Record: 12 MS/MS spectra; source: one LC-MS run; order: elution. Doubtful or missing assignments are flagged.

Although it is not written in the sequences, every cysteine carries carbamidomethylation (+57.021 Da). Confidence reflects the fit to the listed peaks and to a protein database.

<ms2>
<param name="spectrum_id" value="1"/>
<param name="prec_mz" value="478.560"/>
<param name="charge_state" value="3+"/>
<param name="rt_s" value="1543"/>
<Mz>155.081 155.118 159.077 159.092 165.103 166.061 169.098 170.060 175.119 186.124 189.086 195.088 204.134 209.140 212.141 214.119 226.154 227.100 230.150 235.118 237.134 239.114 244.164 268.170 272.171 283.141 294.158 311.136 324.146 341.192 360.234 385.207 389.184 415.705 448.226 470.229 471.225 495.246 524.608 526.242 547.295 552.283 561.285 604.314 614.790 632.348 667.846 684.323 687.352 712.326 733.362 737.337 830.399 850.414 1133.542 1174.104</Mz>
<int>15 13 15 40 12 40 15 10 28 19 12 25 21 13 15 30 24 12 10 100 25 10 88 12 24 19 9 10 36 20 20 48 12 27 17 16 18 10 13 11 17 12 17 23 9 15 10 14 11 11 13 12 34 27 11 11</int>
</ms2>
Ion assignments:
175.119	y1 +R
360.234	y3 +GK
604.314	y5 +ED
733.362	y6 +E
830.399	y7 +P
415.705	y7(2+)
471.225	y8-NH3(2+)
311.136	b4-H2O
159.077	a2
Possible identities:
1. EGAAFQPEEDGKR	fair, 80%

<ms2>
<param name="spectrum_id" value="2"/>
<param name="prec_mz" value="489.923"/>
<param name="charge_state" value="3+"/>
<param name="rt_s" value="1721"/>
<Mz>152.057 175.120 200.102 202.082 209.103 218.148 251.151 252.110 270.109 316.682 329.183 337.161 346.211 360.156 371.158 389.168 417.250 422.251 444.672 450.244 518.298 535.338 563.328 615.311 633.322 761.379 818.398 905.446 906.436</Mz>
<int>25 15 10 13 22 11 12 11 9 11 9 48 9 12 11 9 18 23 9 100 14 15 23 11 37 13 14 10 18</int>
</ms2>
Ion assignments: no assignments
Possible identities: unknown

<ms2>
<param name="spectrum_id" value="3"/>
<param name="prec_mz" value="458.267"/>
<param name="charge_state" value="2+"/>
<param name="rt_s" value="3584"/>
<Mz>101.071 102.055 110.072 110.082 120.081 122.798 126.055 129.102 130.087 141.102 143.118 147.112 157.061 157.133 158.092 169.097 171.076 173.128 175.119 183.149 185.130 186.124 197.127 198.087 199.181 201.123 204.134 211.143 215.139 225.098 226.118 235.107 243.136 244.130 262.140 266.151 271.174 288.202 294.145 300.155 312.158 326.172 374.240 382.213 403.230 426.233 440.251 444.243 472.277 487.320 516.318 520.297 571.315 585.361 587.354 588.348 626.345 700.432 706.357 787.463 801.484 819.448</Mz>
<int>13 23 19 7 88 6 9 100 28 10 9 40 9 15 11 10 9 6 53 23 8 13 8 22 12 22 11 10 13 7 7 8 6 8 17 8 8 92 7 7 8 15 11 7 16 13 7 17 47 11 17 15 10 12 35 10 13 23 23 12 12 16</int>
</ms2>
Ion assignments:
175.119	y1 +R
288.202	y2 +L
403.230	y3 +D
516.318	y4 +I
587.354	y5 +A
700.432	y6 +I
787.463	y7 +S
158.092	y1-NH3
271.174	y2-NH3
198.087	b2-H2O
312.158	b3-NH3
382.213	b4-H2O
101.071	a1
300.155	AID internal
Possible identities:
1. QSIAIDLR	firm, 99%
Matched intensity: 29%
Protein: L-carnitine dehydratase/bile acid-inducible protein (Rmet_2125, Q1LLH2)

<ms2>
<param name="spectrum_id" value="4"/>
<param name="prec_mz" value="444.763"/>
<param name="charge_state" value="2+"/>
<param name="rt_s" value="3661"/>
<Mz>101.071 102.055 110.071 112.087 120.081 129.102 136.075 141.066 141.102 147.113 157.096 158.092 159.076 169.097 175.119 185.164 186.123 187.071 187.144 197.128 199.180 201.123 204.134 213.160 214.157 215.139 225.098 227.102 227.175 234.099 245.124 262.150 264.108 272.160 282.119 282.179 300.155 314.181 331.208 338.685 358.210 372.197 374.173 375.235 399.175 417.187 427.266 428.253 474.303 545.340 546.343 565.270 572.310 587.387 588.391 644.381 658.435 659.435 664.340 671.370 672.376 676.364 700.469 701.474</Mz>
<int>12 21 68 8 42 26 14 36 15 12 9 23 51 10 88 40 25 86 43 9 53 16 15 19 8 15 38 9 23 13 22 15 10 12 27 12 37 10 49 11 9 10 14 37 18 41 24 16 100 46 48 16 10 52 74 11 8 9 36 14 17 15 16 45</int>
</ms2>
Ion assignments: no assignments
Possible identities: unknown

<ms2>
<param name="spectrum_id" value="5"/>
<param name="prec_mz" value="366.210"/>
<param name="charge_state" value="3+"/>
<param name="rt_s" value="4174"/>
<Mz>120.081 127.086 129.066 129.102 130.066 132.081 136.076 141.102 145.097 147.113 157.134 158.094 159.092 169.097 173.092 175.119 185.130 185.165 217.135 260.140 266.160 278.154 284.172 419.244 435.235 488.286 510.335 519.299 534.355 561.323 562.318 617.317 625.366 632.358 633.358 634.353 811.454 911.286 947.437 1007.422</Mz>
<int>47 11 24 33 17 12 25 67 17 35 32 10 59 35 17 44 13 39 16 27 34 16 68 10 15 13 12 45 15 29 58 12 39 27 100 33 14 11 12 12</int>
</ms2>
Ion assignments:
147.113	y1 +K
284.172	y2 +H
510.335	y4 +LI
625.366	y5 +D
811.454	y6 +W
185.130	b2 +IA
129.102	y1-H2O
266.160	y2-H2O
157.134	a2
159.092	Imm-W
Possible identities:
1. IATWDLIHK	firm, 98%
Matched intensity: 29%
Protein: VWA domain-containing protein (Rmet_0984, Q1LPQ6)

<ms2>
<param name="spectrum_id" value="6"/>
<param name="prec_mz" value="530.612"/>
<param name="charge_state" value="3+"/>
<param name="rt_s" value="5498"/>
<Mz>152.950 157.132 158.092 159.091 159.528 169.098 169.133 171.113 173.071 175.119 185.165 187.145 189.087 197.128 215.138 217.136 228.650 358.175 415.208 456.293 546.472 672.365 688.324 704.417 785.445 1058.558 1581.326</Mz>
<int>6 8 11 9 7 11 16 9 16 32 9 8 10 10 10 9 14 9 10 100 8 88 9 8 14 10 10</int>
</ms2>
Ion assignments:
175.119	y1 +R
456.293	y4 +PAI
228.650	y4(2+)
672.365	y6 +SE
785.445	y7 +I
1058.558	y10 +SDA
158.092	y1-NH3
415.208	b4-H2O
169.098	PA internal
187.145	TL-CO internal
189.087	ST internal
197.128	TL-H2O internal
215.138	TL internal
Possible identities:
1. MSTLVSDAISEPAIR	good, 90%
Matched intensity: 71%
Protein: Extra-cytoplasmic solute receptor (bug, Q1LFG7)

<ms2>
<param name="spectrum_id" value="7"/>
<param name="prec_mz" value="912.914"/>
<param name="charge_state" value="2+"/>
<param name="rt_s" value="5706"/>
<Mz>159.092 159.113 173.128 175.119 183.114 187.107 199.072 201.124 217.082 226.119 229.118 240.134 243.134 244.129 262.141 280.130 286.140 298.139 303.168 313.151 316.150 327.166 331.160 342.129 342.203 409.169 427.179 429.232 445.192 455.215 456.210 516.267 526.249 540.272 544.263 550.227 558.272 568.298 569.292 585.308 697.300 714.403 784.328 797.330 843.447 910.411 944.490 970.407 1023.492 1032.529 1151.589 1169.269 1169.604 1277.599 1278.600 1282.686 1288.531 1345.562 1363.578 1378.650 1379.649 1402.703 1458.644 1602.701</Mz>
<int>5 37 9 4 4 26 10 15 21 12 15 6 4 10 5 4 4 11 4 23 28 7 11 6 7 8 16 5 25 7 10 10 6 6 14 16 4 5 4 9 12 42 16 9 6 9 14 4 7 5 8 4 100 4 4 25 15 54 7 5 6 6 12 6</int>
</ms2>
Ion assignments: no assignments
Possible identities: not identified
A peptide near this m/z would explain some peaks: EVSEVLPQTEPEDLIK, charge 2, m/z 913.48; its peaks: b2 229.118, b3 316.150, b4 445.192, b5 544.263, y6 714.403, y7 843.447, y8 944.490, y10 1169.604, y11 1282.686

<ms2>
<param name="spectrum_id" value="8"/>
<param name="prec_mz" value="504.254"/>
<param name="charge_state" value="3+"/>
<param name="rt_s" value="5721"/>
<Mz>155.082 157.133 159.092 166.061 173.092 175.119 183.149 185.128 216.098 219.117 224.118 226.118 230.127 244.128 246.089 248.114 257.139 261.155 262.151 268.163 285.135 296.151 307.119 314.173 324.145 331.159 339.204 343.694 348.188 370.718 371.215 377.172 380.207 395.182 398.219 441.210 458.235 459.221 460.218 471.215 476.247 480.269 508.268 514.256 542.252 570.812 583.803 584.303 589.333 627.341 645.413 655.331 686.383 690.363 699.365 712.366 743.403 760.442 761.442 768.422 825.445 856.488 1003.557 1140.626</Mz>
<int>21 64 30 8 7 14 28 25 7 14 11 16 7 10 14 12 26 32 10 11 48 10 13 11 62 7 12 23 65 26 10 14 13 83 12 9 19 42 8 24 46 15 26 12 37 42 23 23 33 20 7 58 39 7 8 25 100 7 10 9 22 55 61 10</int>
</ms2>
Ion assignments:
175.119	y1 +R
262.151	y2 +S
583.803	y9(2+)
690.363	y11(2+) +NV
246.089	b2 +MN
584.303	y9(2+) isotope
Possible identities:
1. MNVPFFLRDESR	fair, 65%
Probable co-eluting peptide: IAWHFIGPLQSNK, charge 3, m/z 504.28; its peaks: b2 185.128, y2 261.155, y3 348.188, y4 476.247, b4 508.268, y5 589.333, b5 655.331, y6 686.383, y7 743.403, b6 768.422, b7 825.445, y8 856.488, y9 1003.557

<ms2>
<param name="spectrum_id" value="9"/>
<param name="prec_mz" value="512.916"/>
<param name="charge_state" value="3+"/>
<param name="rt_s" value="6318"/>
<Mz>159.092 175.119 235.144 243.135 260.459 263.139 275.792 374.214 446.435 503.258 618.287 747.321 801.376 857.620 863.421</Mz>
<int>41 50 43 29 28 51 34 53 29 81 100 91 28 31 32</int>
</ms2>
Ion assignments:
175.119	y1 +R
374.214	y3 +AQ
503.258	y4 +E
618.287	y5 +D
747.321	y6 +E
263.139	b2 +VY
235.144	a2
243.135	LE internal
159.092	Imm-W
Possible identities:
1. VYLDWLEDEAQR	firm, 99%
Matched intensity: 75%
Protein: Enzyme required for production of the extracellular factor (EF) 3-hydroxypalmitic acid methyl ester (3-OH PAME) (phcB, Q1LJ51)

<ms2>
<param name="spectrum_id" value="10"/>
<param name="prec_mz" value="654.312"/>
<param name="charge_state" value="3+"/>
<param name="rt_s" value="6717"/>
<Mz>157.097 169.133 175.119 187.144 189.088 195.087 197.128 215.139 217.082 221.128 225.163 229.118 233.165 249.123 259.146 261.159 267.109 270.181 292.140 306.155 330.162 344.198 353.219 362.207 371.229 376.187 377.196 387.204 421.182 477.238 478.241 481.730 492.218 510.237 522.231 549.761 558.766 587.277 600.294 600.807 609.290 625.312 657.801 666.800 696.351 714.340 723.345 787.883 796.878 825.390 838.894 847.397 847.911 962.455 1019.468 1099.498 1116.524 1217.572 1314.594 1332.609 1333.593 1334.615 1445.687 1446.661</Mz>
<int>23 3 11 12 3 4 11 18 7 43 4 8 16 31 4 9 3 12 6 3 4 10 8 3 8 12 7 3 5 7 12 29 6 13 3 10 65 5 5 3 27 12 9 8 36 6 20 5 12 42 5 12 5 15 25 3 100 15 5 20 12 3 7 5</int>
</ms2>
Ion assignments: no assignments
Possible identities: no confident match
A peptide near this m/z would explain some peaks: GVITFLDTPGHEAFTAMR, charge 3, m/z 655.00; its peaks: b2 157.097, y1 175.119, b3 270.181, b4 371.229, y3 377.196, y4 478.241, y5 625.312, y6 696.351, y7 825.390, y8 962.455, y9 1019.468, y10 1116.524, y11 1217.572, y13 1445.687

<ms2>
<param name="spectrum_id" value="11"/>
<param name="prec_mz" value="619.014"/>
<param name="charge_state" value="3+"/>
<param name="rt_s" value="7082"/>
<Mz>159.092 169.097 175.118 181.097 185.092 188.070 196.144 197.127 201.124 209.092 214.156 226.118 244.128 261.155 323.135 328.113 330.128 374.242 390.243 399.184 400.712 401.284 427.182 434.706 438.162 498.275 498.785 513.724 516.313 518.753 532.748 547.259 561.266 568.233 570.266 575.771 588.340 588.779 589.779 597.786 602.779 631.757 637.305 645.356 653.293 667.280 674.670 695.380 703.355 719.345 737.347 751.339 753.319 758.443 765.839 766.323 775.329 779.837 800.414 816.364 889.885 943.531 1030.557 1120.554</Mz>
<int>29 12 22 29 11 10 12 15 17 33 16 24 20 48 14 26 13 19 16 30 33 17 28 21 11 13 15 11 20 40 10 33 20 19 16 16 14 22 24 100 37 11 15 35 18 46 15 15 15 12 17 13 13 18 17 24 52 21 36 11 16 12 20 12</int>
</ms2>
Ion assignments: no assignments
Possible identities: no peptide assigned

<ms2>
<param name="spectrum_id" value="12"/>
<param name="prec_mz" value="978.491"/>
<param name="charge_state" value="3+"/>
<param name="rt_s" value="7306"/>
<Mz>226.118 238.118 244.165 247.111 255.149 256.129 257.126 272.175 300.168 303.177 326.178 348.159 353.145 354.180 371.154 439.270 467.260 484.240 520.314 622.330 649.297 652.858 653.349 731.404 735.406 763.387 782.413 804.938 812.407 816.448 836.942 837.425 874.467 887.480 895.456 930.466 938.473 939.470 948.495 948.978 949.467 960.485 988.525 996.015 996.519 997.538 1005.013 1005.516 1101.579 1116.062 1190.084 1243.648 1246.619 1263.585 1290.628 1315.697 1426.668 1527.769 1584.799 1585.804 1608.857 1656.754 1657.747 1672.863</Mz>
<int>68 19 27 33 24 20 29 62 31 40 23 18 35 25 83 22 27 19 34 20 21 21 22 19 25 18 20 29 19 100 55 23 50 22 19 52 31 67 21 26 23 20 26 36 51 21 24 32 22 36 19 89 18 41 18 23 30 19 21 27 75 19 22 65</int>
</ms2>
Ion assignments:
303.177	y3 +GAR
731.404	y7
1315.697	y12
1527.769	y14 +PD
1584.799	y15 +G
960.485	y18(2+) +MGF
1116.062	y21(2+) +PTL
996.519	b11-H2O
1585.804	y15 isotope
Possible identities:
1. IADGTGSTPTLMGFGPDEDKLVVITDGAR	tentative, 60%

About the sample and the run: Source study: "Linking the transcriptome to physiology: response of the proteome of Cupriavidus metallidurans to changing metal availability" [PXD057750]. Sample source (organism): Cupriavidus metallidurans CH34. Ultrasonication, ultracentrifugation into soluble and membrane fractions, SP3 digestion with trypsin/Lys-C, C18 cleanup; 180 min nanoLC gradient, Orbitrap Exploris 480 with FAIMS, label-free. Enzyme: trypsin. The instrument was Orbitrap Exploris 480, and the fragmentation method was HCD.